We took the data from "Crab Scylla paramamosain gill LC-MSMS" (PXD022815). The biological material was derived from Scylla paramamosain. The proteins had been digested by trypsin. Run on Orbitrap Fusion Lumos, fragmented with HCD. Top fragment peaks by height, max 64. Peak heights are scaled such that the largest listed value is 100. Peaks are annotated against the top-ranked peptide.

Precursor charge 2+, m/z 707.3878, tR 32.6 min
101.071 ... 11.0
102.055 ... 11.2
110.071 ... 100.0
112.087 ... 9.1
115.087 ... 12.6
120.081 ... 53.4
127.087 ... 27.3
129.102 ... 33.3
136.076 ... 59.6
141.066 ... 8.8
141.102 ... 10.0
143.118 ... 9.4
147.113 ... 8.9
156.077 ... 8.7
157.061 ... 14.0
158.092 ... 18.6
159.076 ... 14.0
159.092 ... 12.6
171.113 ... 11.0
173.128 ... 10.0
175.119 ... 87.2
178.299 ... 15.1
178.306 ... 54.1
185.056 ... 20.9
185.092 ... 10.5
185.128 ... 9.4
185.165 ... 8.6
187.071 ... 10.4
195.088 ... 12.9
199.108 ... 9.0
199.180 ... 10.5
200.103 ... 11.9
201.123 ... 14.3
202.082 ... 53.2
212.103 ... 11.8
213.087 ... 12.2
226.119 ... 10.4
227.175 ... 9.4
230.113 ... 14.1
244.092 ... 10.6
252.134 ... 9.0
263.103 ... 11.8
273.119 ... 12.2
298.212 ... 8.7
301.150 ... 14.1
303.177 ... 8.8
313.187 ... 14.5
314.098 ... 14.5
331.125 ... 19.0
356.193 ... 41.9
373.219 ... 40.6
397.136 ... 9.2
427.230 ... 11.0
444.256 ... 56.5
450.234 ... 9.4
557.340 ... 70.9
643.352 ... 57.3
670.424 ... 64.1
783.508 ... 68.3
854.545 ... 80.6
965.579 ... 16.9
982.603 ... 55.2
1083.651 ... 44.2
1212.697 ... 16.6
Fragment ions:
101.071 imm. Q
102.055 imm. E
112.087 imm. R-NH3
158.092 y1-NH3
171.113 int. PT-CO
175.119 y1
185.056 b2-NH3
185.128 int. AL
199.108 int. PT
199.180 int. LI-CO
200.103 int. QA
202.082 b2
212.103 int. TQ-H2O
227.175 int. LI
230.113 int. TQ
244.092 int. NE
298.212 int. ALI
301.150 int. TQA
313.187 int. QAL
314.098 b3-NH3
331.125 b3
356.193 y3-NH3
373.219 y3
427.230 y4-NH3
444.256 y4
557.340 y5
670.424 y6
783.508 y7
854.545 y8
965.579 y9-NH3
982.603 y9
1083.651 y10
1212.697 y11
Suggested sequence: SNETQALILAPTR (confidence 0.99)
Modifications: none | Monoisotopic mass: 1412.7623 Da | Precursor error: -0.9 ppm | Explained intensity: 59% | Species: Scylla paramamosain